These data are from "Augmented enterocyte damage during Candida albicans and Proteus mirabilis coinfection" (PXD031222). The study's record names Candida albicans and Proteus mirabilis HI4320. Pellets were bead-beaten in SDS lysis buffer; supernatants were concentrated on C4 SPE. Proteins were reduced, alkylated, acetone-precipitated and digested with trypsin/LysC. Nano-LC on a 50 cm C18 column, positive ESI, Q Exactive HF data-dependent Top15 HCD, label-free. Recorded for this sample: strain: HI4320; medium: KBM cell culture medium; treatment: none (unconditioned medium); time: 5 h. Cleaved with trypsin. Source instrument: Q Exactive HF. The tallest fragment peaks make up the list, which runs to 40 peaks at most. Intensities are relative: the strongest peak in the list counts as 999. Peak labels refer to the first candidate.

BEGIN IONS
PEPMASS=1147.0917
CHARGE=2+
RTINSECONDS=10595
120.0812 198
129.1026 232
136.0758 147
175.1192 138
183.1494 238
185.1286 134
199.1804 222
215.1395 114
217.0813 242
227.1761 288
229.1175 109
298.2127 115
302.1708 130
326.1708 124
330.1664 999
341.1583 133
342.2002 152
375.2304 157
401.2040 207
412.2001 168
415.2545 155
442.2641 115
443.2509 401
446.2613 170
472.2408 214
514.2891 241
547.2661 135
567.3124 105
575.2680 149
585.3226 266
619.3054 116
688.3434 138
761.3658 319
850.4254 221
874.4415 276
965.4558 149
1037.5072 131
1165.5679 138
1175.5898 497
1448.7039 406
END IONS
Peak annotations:
120.0812	imm F
129.1026	y1-H2O
136.0758	imm Y
185.1286	int IA
199.1804	int II-CO
217.0813	b2
227.1761	int II
229.1175	int DI
298.2127	int IIA
302.1708	a3
330.1664	b3
341.1583	int PWG
342.2002	int DII
375.2304	y3
412.2001	int PWGA
415.2545	a4
443.2509	b4
446.2613	y4
688.3434	int PWGAYL
761.3658	y7
874.4415	y8
1037.5072	y9
1165.5679	y11
1448.7039	y13
First choice: TDIIIAAFPWGAYLGEEALDK
Match confidence: confident, 99%
Mods: none | Formula: C108H161N23O32 | Precursor mass error: +0.5 ppm | Taxon: Proteus mirabilis